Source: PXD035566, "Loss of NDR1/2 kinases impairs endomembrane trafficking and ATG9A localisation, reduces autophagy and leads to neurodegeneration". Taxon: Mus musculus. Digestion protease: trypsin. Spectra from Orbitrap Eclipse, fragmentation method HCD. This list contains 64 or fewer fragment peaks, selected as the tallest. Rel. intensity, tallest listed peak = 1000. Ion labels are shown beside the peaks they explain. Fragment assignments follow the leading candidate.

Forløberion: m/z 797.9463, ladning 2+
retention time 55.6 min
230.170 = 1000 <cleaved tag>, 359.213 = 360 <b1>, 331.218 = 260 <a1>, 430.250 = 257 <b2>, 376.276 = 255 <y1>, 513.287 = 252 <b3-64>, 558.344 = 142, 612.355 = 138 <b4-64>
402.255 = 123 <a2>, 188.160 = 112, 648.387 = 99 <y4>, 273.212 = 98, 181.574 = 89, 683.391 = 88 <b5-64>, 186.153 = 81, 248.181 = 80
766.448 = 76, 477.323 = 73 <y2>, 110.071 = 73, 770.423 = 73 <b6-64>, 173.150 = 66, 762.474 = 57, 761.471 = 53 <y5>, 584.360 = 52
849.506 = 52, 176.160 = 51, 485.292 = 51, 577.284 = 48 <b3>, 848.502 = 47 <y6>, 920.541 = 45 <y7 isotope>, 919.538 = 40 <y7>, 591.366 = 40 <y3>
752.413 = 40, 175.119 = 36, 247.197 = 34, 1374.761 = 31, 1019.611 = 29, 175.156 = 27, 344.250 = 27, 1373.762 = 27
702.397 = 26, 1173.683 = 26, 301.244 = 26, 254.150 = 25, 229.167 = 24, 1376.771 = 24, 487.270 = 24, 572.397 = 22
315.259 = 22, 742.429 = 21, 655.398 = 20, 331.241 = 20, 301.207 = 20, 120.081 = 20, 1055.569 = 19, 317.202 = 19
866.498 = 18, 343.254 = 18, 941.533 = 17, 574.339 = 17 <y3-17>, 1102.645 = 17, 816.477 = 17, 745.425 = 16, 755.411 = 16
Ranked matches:
#1 [TMT6plex]-EAM[Oxidation]VASLGNTK[TMT6plex], probability 0.99
PTMs: a TMT 6/10/11-plex tag on the N-terminus, oxidation on M3 and a TMT 6/10/11-plex tag on K11
Molecular formula: C62[13C]8H121N15[15N]2O22S
Mass error: -1.3 ppm
Share of listed intensity explained: 64%
Bond coverage: 10 of 10
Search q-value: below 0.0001
Protein: Adenylate kinase isoenzyme 5 (Ak5, Q920P5)
Residues: 446-456
Precursor neutral mass: 1593.878 Da